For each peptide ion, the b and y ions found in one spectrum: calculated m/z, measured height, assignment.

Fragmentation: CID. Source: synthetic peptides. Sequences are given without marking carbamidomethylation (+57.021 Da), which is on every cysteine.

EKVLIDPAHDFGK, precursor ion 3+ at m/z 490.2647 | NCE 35
m/z 147.113; height 1.0; ion y1
m/z 258.145; height 2.0; ion b2
m/z 302.148; height 5.0; ion y5²⁺
m/z 349.708; height 1.0; ion b6²⁺
m/z 351.203; height 9.0; ion y3
m/z 357.213; height 3.0; ion b3
m/z 386.193; height 100.0; ion y7²⁺
m/z 398.234; height 2.0; ion b7²⁺
m/z 433.753; height 3.0; ion b8²⁺
m/z 443.706; height 12.0; ion y8²⁺
m/z 466.230; height 5.0; ion y4
m/z 470.297; height 8.0; ion b4
m/z 500.248; height 13.0; ion y9²⁺
m/z 556.790; height 13.0; ion y10²⁺
m/z 559.796; height 4.0; ion b10²⁺
m/z 583.381; height 3.0; ion b5
m/z 603.289; height 9.0; ion y5
m/z 606.325; height 24.0; ion y11²⁺
m/z 633.330; height 2.0; ion b11²⁺
m/z 661.841; height 5.0; ion b12²⁺
m/z 670.372; height 5.0; ion y12²⁺
m/z 674.326; height 2.0; ion y6
m/z 698.408; height 10.0; ion b6
m/z 771.378; height 5.0; ion y7
m/z 886.405; height 2.0; ion y8

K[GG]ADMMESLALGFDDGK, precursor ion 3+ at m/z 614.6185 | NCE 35
m/z 204.134; height 1.0; ion y2
m/z 314.182; height 1.0; ion b2
m/z 319.161; height 2.0; ion y3
m/z 376.185; height 3.0; ion y7²⁺
m/z 411.703; height 2.0; ion y8²⁺
m/z 434.188; height 6.0; ion y4
m/z 454.186; height 2.0; ion b7²⁺
m/z 468.245; height 2.0; ion y9²⁺
m/z 510.728; height 12.0; ion b8²⁺
m/z 511.761; height 4.0; ion y10²⁺
m/z 546.247; height 51.0; ion b9²⁺
m/z 560.250; height 1.0; ion b4
m/z 576.283; height 2.0; ion y11²⁺
m/z 581.257; height 27.0; ion y5
m/z 602.789; height 54.0; ion b10²⁺
m/z 631.299; height 16.0; ion b11²⁺
m/z 638.278; height 100.0; ion y6
m/z 691.290; height 3.0; ion b5
m/z 704.834; height 7.0; ion b12²⁺
m/z 707.323; height 2.0; ion y13²⁺
m/z 751.362; height 23.0; ion y7
m/z 762.347; height 6.0; ion b13²⁺
m/z 764.837; height 1.0; ion y14²⁺
m/z 800.355; height 1.0; ion y15²⁺
m/z 820.333; height 8.0; ion b6
m/z 822.399; height 15.0; ion y8
m/z 848.371; height 2.0; ion b15²⁺
m/z 907.365; height 2.0; ion b7
m/z 1020.449; height 1.0; ion b8
m/z 1091.486; height 5.0; ion b9

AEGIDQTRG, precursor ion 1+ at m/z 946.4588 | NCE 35
m/z 333.188; height 4.0; ion y3
m/z 461.247; height 59.0; ion y4
m/z 576.274; height 4.0; ion y5
m/z 689.358; height 2.0; ion y6
m/z 715.326; height 2.0; ion b7
m/z 746.379; height 100.0; ion y7
m/z 871.427; height 20.0; ion b8
m/z 875.422; height 2.0; ion y8

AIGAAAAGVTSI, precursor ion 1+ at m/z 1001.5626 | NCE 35
m/z 384.224; height 2.0; ion b5
m/z 455.261; height 7.0; ion b6
m/z 526.298; height 18.0; ion b7
m/z 547.309; height 8.0; ion y6
m/z 583.320; height 18.0; ion b8
m/z 618.346; height 10.0; ion y7
m/z 682.388; height 100.0; ion b9
m/z 689.383; height 9.0; ion y8
m/z 760.420; height 3.0; ion y9
m/z 783.436; height 60.0; ion b10
m/z 817.441; height 11.0; ion y10
m/z 870.468; height 48.0; ion b11

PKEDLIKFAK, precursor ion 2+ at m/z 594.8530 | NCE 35
m/z 218.150; height 8.0; ion y2
m/z 226.155; height 29.0; ion b2
m/z 303.702; height 3.0; ion y5²⁺
m/z 348.700; height 1.0; ion b6²⁺
m/z 355.198; height 21.0; ion b3
m/z 365.218; height 19.0; ion y3
m/z 412.747; height 2.0; ion b7²⁺
m/z 417.758; height 3.0; ion y7²⁺
m/z 470.225; height 21.0; ion b4
m/z 482.279; height 4.0; ion y8²⁺
m/z 486.282; height 11.0; ion b8²⁺
m/z 493.313; height 29.0; ion y4
m/z 521.800; height 17.0; ion b9²⁺
m/z 546.327; height 67.0; ion y9²⁺
m/z 583.309; height 25.0; ion b5
m/z 606.397; height 19.0; ion y5
m/z 696.393; height 33.0; ion b6
m/z 719.481; height 37.0; ion y6
m/z 824.488; height 18.0; ion b7
m/z 834.508; height 34.0; ion y7
m/z 963.551; height 100.0; ion y8
m/z 971.556; height 12.0; ion b8
m/z 1042.593; height 49.0; ion b9
m/z 1091.646; height 6.0; ion y9

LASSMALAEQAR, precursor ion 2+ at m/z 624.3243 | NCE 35
m/z 185.128; height 1.9; ion b2
m/z 246.156; height 11.3; ion y2
m/z 272.160; height 3.8; ion b3
m/z 359.193; height 3.8; ion b4
m/z 374.215; height 24.5; ion y3
m/z 445.232; height 3.8; ion y8²⁺
m/z 490.233; height 18.9; ion b5
m/z 503.257; height 71.7; ion y4
m/z 532.264; height 17.0; ion y10²⁺
m/z 561.270; height 22.6; ion b6
m/z 567.782; height 7.6; ion y11²⁺
m/z 574.294; height 100.0; ion y5
m/z 674.354; height 32.1; ion b7
m/z 687.378; height 54.7; ion y6
m/z 745.391; height 26.4; ion b8
m/z 758.416; height 67.9; ion y7
m/z 874.434; height 22.6; ion b9
m/z 889.456; height 15.1; ion y8
m/z 976.488; height 9.4; ion y9
m/z 1002.492; height 15.1; ion b10
m/z 1063.520; height 17.0; ion y10
m/z 1073.530; height 17.0; ion b11

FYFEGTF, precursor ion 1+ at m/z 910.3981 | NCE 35
m/z 311.139; height 6.8; ion b2
m/z 324.155; height 2.7; ion y3
m/z 453.198; height 23.0; ion y4
m/z 458.207; height 13.5; ion b3
m/z 587.250; height 45.9; ion b4
m/z 600.266; height 43.2; ion y5
m/z 644.271; height 17.6; ion b5
m/z 745.319; height 100.0; ion b6
m/z 763.330; height 6.8; ion y6

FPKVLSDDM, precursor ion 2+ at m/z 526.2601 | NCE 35
m/z 150.058; height 4.0; ion y1
m/z 245.128; height 7.0; ion b2
m/z 265.085; height 26.0; ion y2
m/z 336.708; height 1.0; ion b6²⁺
m/z 373.223; height 7.0; ion b3
m/z 380.112; height 4.0; ion y3
m/z 394.221; height 5.0; ion b7²⁺
m/z 451.735; height 100.0; ion b8²⁺
m/z 452.726; height 47.0; ion y8²⁺
m/z 467.144; height 23.0; ion y4
m/z 472.292; height 14.0; ion b4
m/z 580.228; height 8.0; ion y5
m/z 585.376; height 48.0; ion b5
m/z 672.408; height 14.0; ion b6
m/z 679.297; height 7.0; ion y6
m/z 787.435; height 35.0; ion b7
m/z 807.392; height 22.0; ion y7
m/z 902.462; height 62.0; ion b8
m/z 904.444; height 16.0; ion y8

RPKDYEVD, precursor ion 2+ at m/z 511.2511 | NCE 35
m/z 233.113; height 12.0; ion y2
m/z 254.161; height 21.0; ion b2
m/z 330.677; height 3.0; ion b5²⁺
m/z 382.256; height 6.0; ion b3
m/z 395.198; height 11.0; ion b6²⁺
m/z 444.732; height 100.0; ion b7²⁺
m/z 497.283; height 22.0; ion b4
m/z 525.219; height 3.0; ion y4
m/z 660.346; height 7.0; ion b5
m/z 768.341; height 10.0; ion y6
m/z 789.389; height 31.0; ion b6
m/z 865.394; height 2.0; ion y7
m/z 888.457; height 4.0; ion b7

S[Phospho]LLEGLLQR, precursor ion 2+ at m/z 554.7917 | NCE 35
m/z 175.119; height 9.0; ion y1
m/z 265.176; height 3.0; ion y4²⁺
m/z 281.090; height 9.0; ion b2
m/z 293.687; height 2.0; ion y5²⁺
m/z 303.178; height 30.0; ion y2
m/z 394.174; height 60.0; ion b3
m/z 414.751; height 14.0; ion y7²⁺
m/z 416.262; height 59.0; ion y3
m/z 471.293; height 4.0; ion y8²⁺
m/z 523.216; height 40.0; ion b4
m/z 529.346; height 15.0; ion y4
m/z 580.238; height 2.0; ion b5
m/z 586.367; height 98.0; ion y5
m/z 693.322; height 12.0; ion b6
m/z 715.410; height 100.0; ion y6
m/z 806.406; height 6.0; ion b7
m/z 828.494; height 20.0; ion y7
m/z 934.465; height 6.0; ion b8

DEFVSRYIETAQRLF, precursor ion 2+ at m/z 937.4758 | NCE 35
m/z 392.145; height 2.0; ion b3
m/z 563.330; height 1.0; ion y4
m/z 634.367; height 3.0; ion y5
m/z 648.857; height 1.0; ion y10²⁺
m/z 692.373; height 2.0; ion y11²⁺
m/z 734.347; height 4.0; ion b6
m/z 735.415; height 21.0; ion y6
m/z 741.907; height 3.0; ion y12²⁺
m/z 798.394; height 24.0; ion b13²⁺
m/z 815.441; height 39.0; ion y13²⁺
m/z 854.936; height 8.0; ion b14²⁺
m/z 864.457; height 25.0; ion y7
m/z 879.962; height 100.0; ion y14²⁺
m/z 897.410; height 4.0; ion b7
m/z 977.541; height 5.0; ion y8
m/z 1010.494; height 6.0; ion b8
m/z 1139.537; height 20.0; ion b9
m/z 1140.605; height 16.0; ion y9
m/z 1240.584; height 3.0; ion b10
m/z 1311.622; height 4.0; ion b11
m/z 1439.680; height 3.0; ion b12